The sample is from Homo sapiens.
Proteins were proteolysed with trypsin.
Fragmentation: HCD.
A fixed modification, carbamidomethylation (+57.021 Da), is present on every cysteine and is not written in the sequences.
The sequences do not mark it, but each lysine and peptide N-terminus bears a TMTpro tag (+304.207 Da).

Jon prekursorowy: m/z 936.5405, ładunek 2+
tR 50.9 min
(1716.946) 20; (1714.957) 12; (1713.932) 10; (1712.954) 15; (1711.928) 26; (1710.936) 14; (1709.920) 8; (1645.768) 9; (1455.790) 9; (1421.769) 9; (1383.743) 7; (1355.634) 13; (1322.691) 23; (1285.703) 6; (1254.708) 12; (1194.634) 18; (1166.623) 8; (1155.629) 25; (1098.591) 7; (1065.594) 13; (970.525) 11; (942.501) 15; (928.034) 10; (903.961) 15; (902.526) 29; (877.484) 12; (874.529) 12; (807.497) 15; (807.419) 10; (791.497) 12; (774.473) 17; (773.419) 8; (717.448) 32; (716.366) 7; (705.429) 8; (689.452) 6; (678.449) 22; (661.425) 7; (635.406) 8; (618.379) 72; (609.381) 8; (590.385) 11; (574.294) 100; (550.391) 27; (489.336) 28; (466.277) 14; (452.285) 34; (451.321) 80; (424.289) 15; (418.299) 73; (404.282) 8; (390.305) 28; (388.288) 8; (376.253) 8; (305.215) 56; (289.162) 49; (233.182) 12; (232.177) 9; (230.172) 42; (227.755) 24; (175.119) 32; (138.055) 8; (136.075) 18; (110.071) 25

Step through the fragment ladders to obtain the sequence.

With a charge of 2+, the precursor at m/z 936.5405 amounts to 1871.066 Da as a neutral molecule.

Beginning at water plus a proton (19.018), read the y ions from the C-terminus:
y1 451.321: +432.303 = K(+304.21)
y2 550.391: +99.070 = V
y3 678.449: +128.058 = Q
y4 807.497: +129.048 = E
y ion 1155.629: +348.132 = an open gap
y ion 1254.708: +99.079 = V
y ion 1383.743: +129.035 = E
Between the last y ion and the whole peptide (MH+): 488.33 = a gap, perhaps A + L/I, after taking off the terminal +304.21

Start at 1.007 (a proton) and follow the b series from the N-terminus:
b1 418.299: +417.292 = L/I with the terminal +304.21
b2 489.336: +71.037 = A
b3 618.379: +129.043 = E
b4 717.448: +99.069 = V
b5 774.473: +57.025 = G
b6 902.526: +128.053 = Q
b7 1065.594: +163.068 = Y
b8 1194.634: +129.040 = E
b9 1322.691: +128.057 = Q
b10 1421.769: +99.078 = V
What remains between the final b ion and the whole peptide (MH+, less water)? 432.29 = K(+304.21)

The peptide LAEVGQYEQVK is the match, with a theoretical mass of 1871.065 Da. These steps cannot tell L from I.

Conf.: 99%
Peak identities:
mz,ion
451.321,y1
550.391,y2
678.449,y3
807.497,y4
1155.629,y7
1254.708,y8
1383.743,y9
418.299,b1
489.336,b2
618.379,b3
717.448,b4
774.473,b5
902.526,b6
1065.594,b7
1194.634,b8
1322.691,b9
1421.769,b10
661.425,y3-NH3
390.305,a1
590.385,a3
689.452,a4
874.529,a6
928.034,precursor-NH3^2+
136.075,imm(Y)
305.215,whole tag